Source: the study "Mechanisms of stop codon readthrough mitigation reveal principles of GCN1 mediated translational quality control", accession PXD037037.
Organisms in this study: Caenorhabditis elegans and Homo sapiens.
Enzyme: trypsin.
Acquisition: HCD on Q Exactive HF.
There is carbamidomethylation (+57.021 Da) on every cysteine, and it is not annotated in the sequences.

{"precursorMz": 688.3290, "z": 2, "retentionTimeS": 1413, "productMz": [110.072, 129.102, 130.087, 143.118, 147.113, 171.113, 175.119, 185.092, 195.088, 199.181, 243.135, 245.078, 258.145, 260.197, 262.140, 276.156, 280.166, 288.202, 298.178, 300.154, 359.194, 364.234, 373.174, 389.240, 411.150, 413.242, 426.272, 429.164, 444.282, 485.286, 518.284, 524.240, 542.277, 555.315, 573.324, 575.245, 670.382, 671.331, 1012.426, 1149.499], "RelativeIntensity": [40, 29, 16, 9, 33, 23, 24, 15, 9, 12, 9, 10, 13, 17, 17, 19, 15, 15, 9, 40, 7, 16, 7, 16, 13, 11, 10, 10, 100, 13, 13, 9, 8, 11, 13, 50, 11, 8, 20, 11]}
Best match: IIHGQGYSEEDK, probability 90%
Formula: C59H90N16O22; Calculated mass: 1374.6416 Da; Mass error: +1.4 ppm; Intensity explained: 33%; Bonds covered: 4 of 11; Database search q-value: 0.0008; Source protein: Guanine nucleotide-binding protein subunit alpha (egl-30, G5EGU1); Protein positions: 55-66; Protein's organism: Caenorhabditis elegans; Residues whose order the peaks leave open: G4-E10
Peak labels: 147.113 y1, 262.140 y2, 1012.426 y9, 575.245 y10++, 364.234 b3, 129.102 y1-H2O, 130.087 y1-NH3, 373.174 y3-H2O, 199.181 a2, 110.072 imm H